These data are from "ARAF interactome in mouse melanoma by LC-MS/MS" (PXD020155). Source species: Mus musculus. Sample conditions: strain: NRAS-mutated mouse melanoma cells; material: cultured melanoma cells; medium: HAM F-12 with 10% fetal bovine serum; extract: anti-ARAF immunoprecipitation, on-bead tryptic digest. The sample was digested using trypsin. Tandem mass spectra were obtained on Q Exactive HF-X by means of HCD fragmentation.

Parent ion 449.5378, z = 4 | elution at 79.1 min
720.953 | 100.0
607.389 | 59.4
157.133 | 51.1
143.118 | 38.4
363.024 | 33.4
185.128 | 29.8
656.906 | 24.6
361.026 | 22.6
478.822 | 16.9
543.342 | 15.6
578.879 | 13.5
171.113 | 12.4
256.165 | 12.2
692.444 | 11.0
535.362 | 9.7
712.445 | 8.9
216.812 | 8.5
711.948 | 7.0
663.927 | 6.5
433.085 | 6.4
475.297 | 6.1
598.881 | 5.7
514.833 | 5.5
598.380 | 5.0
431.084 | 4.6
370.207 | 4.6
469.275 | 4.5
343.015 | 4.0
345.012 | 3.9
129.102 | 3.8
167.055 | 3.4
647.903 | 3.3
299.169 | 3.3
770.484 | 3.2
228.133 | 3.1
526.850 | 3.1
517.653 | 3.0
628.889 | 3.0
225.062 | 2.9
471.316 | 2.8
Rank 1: ALAVGGLGSIIRVLTARK
How sure: 0.99
Also possible: nothing close
Elemental formula: C80H147N25O21 | Calculated monoisotopic mass: 1794.1203 Da | Mass error: +1.0 ppm | Share of listed intensity explained: 73% | Cleavages seen: 10 of 17 | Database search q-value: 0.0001 | Source protein: Actin-related protein 2/3 complex subunit 5-like protein (Arpc5l, Q9D898) | Species: Mus musculus
Fragment annotation:
y1-H2O	129.102
int(AV-CO)	143.118
a2	157.133
int(AV)	171.113
b2	185.128
int(AVG)	228.133
b3	256.165
b6	469.275
y4	475.297
y8++	478.822
y9-NH3++	526.850
y9++	535.362
y10++	578.879
y11-H2O++	598.380
y11-NH3++	598.881
y11++	607.389
y12++	663.927
y13++	692.444
y14-H2O++	711.948
y14-NH3++	712.445
y14++	720.953
y15++	770.484